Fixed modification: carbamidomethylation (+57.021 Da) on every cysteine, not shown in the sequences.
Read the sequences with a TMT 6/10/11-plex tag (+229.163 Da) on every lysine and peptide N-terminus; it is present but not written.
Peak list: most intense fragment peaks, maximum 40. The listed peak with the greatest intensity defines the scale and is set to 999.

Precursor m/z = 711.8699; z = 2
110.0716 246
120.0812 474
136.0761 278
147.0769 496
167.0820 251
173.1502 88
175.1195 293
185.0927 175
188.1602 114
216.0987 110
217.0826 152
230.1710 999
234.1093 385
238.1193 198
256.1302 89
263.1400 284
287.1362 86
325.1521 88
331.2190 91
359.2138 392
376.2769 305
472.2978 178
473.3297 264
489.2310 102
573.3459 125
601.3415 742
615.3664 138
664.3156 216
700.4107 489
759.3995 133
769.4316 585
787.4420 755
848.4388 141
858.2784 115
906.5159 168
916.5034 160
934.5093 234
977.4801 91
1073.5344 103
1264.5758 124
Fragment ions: 120.0812 (F immonium) | 147.0769 (y1) | 167.0820 (internal PS-H2O) | 185.0927 (internal PS) | 216.0987 (y2-H2O) | 217.0826 (y2-NH3) | 230.1710 (tag ion) | 234.1093 (y2) | 238.1193 (internal PSA-H2O) | 256.1302 (internal PSA) | 287.1362 (y3-H2O) | 331.2190 (a1) | 359.2138 (b1) | 472.2978 (b2) | 489.2310 (y5) | 573.3459 (a3) | 601.3415 (b3) | 700.4107 (b4) | 769.4316 (b5-H2O) | 787.4420 (b5) | 906.5159 (a6) | 916.5034 (b6-H2O) | 934.5093 (b6)
Possible peptides:
1. EIEVSFPSASQ | 0.99
Formula: C60[13C]4H100N13[15N]O22
Error: +0.8 ppm
Matched intensity: 71%
Neutral mass: 1421.725 Da
Order not shown by the fragments: P7-A9

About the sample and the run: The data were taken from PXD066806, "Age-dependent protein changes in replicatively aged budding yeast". The sample comes from Saccharomyces cerevisiae. Sample conditions: strain: BY4743 (diploid); material: isolated nuclei. Proteins were digested with trypsin. The peptides were measured on Q Exactive.